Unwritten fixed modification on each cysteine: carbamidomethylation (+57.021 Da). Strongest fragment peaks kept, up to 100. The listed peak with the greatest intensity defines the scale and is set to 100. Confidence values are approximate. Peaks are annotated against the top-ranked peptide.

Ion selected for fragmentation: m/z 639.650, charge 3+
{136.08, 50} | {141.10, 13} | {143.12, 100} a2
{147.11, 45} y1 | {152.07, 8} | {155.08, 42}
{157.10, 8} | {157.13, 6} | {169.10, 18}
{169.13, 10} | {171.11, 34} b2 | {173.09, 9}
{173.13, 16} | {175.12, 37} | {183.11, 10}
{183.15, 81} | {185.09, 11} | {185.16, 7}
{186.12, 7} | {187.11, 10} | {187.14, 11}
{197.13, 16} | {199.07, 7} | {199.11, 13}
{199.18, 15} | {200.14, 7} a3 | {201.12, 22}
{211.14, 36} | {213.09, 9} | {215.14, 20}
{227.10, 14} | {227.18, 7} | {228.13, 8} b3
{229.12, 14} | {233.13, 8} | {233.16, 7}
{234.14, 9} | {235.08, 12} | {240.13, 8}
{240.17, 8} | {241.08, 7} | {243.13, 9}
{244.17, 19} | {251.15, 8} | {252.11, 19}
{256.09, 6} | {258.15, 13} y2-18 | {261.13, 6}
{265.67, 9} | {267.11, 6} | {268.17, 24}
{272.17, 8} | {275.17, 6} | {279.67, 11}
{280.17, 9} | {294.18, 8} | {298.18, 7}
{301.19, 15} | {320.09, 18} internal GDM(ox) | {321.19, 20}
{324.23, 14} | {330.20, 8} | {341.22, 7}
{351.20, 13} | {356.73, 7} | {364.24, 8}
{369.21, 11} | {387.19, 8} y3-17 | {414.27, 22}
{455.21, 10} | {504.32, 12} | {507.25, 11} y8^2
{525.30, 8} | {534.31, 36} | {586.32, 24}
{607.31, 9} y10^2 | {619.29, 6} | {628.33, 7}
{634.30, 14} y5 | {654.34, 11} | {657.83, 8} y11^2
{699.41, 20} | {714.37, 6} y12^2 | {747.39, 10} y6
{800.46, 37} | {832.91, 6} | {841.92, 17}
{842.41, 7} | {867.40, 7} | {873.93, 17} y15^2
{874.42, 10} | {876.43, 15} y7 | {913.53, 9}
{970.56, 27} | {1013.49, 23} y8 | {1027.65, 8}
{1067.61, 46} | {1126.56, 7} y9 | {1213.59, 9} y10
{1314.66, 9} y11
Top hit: AVGDM(ox)LTSIHELTEQEK
How sure: confident, 99%
Chemical formula: C80H133N21O31S
Monoisotopic mass: 1915.9197 Da
Share of listed intensity explained: 24%
Cleavages seen: 11 of 16
Taxon: Caenorhabditis elegans

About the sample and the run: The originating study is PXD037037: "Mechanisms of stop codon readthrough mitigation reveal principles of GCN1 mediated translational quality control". The study's record names Caenorhabditis elegans and Homo sapiens. Protease: trypsin. The fragmentation method was HCD, and the measurements were made on Q Exactive HF.